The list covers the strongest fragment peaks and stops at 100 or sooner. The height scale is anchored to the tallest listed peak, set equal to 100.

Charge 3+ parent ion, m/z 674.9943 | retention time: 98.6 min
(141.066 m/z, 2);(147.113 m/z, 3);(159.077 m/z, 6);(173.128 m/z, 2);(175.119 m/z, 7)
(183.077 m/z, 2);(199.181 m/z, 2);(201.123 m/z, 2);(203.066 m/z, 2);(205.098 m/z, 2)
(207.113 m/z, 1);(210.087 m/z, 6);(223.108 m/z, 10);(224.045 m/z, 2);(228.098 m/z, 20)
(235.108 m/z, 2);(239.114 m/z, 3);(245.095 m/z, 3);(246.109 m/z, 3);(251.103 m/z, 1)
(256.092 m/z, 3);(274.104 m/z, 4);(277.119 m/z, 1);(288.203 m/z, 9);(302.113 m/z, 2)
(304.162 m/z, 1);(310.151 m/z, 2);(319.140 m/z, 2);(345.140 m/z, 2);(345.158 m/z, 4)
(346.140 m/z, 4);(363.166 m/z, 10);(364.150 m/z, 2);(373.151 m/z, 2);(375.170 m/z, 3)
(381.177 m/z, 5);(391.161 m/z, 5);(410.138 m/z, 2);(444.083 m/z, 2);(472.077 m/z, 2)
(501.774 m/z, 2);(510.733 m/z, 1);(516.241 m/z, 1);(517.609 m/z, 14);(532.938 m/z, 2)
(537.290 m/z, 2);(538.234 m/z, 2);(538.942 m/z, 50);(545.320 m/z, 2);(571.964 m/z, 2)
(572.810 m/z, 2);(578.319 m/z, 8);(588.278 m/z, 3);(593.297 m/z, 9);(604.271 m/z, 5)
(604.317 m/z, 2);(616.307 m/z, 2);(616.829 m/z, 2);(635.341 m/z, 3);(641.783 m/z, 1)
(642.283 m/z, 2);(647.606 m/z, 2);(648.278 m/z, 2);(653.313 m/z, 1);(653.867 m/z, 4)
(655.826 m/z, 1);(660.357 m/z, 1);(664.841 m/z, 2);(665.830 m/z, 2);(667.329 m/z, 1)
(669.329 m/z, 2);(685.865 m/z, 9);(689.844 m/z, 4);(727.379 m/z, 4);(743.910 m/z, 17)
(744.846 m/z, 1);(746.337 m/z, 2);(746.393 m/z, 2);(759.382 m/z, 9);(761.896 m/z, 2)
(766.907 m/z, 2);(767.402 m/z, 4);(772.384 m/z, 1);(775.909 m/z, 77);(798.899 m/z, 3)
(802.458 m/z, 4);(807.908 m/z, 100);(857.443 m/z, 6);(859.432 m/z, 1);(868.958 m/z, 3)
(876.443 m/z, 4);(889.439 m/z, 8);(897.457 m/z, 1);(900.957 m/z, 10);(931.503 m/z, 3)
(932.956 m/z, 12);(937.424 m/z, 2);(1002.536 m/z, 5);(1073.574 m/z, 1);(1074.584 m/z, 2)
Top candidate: GTSYPM[Oxidation]TNPRPM[Oxidation]LQELR
Estimated probability: 99%
PTMs: oxidation on M6 and oxidation on M12
Chemical formula: C85H139N25O28S2
Theoretical neutral mass: 2021.9663 Da
Explained intensity: 54%
Bond coverage: 9 of 16
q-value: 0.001
From protein: Chromosome transmission fidelity 4 (Ctf4, Q494K2)
Observed mass: 2021.961 Da
Fragment matches: 141.066 (b2-H2O), 159.077 (b2), 175.119 (y1), 228.098 (b3-H2O), 246.109 (b3), 288.203 (y2), 391.161 (b4-H2O), 578.319 (y9 2+), 593.297 (y14 3+), 635.341 (y10 2+), 653.867 (y11-CH4SO 2+), 685.865 (y11 2+), 727.379 (y12-CH4SO 2+), 759.382 (y12 2+), 775.909 (y13-CH4SO 2+), 798.899 (y13-H2O 2+), 807.908 (y13 2+), 857.443 (y14-CH4SO 2+), 889.439 (y14 2+), 900.957 (y15-CH4SO 2+), 932.956 (y15 2+)
Apparently also in the isolation window: DSAAAEEKAWLR/2 at m/z 673.84, with 203.066 (b2), 274.104 (b3), 345.140 (b4), 545.320 (y4), 802.458 (y6), 931.503 (y7), 1002.536 (y8), 1073.574 (y9)

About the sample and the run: Sample species: Drosophila melanogaster. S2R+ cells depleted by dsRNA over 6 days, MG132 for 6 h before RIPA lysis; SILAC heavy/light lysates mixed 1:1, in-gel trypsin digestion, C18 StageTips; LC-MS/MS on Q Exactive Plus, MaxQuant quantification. Conditions of this sample: strain: S2R+; material: cells; genotype: control knockdown (lacZ dsRNA). Digestion was done with trypsin. Acquired on Q Exactive Plus with HCD.